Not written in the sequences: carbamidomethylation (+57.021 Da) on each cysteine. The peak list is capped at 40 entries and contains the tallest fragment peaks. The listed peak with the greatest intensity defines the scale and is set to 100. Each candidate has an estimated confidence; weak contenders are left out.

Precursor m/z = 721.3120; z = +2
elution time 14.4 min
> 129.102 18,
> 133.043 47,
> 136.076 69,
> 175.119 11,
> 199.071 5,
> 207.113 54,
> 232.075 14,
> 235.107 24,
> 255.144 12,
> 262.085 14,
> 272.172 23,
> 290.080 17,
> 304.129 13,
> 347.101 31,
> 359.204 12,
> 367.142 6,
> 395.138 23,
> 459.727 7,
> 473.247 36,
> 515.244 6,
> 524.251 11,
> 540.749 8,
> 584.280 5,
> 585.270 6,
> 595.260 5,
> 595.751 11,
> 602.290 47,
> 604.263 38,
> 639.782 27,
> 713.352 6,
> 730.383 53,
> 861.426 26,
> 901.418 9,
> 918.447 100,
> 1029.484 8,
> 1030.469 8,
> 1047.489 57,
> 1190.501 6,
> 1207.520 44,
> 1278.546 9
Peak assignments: 918.447 y8; 136.076 imm(Y); 1047.489 y9; 207.113 a2; 730.383 y6; 133.043 imm(C(cam)); 602.290 y5; 1207.520 y10; 604.263 y10(2+); 473.247 y4; 347.101 internal-CEG; 639.782 y11(2+); 861.426 y7; 235.107 b2; 272.172 y2; 395.138 b3; 290.080 internal-CE; 262.085 internal-CE-28; 232.075 internal-AC; 359.204 y3; 255.144 y2-17; 595.751 y10-17(2+); 524.251 y9(2+); 175.119 y1; 901.418 y8-17; 1278.546 y11; 1029.484 y9-18; 1030.469 y9-17; 459.727 y8(2+); 713.352 y6-17; 1190.501 y10-17; 367.142 a3; 515.244 y9-18(2+); 595.260 y10-18(2+); 584.280 y5-18
Call: YACEGMKENSPR - 99%
PTMs: only the fixed ones; Chemical formula: C58H92N18O21S2; Precursor mass error: -2.2 ppm; Backbone bonds with an ion: 11 of 11; Precursor neutral mass: 1440.609 Da

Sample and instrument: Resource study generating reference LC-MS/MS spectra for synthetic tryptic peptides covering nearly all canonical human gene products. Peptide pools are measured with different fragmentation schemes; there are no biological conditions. Peptide fragmentation: HCD. Origin: chemical peptide synthesis.